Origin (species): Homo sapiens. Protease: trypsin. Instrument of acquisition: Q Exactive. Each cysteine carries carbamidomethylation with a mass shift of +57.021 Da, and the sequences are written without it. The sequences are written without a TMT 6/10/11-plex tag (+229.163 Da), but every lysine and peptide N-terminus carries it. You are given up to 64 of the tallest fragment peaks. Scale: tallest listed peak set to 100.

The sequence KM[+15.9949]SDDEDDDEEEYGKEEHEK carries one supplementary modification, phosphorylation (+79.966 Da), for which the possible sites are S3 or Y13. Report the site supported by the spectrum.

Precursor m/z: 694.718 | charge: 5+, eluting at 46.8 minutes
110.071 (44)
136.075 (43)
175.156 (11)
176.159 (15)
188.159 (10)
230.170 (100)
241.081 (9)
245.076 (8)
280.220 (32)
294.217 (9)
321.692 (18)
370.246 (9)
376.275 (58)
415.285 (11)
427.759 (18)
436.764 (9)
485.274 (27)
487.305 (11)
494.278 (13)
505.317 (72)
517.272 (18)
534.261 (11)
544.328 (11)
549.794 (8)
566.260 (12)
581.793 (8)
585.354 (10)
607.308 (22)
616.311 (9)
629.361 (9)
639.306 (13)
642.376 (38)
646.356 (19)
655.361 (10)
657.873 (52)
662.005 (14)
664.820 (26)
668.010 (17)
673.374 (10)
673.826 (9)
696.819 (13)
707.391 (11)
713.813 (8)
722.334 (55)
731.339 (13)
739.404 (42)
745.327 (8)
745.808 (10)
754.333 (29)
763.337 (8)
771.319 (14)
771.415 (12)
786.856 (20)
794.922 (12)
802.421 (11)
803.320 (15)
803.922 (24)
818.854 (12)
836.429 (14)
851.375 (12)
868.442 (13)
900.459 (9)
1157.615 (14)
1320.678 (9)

When tested against y8 2+ at 739.404, b9 2+ at 803.320 and y9 2+ at 803.922, the placement at S3 holds and the placement at Y13 does not. S3 is the site: KM[+15.9949]S[+79.9663]DDEDDDEEEYGKEEHEK.

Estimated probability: 99%
Peak identities: 376.275 y1 +K; 505.317 y2 +E; 642.376 y3 +H; 321.692 y3 2+; 771.415 y4 +E; 900.459 y5 +E; 629.361 y6 2+ +K; 657.873 y7 2+ +G; 739.404 y8 2+ +Y; 803.922 y9 2+ +E; 868.442 y10 2+ +E; 294.217 b1 2+ +K; 566.260 b5 2+; 745.808 b8 2+ +EDD; 803.320 b9 2+ +D; 487.305 y2-H2O; 794.922 y9-H2O 2+; 517.272 b5-H3PO4 2+; 581.793 b6-H3PO4 2+; 639.306 b7-H3PO4 2+; 696.819 b8-H3PO4 2+; 754.333 b9-H3PO4 2+; 818.854 b10-H3PO4 2+; 245.076 int(DE); 415.285 int(GK); 544.328 int(GKE); 673.374 int(GKEE); 707.391 int(EYGK); 110.071 immonium H; 136.075 immonium Y; 230.170 cleaved tag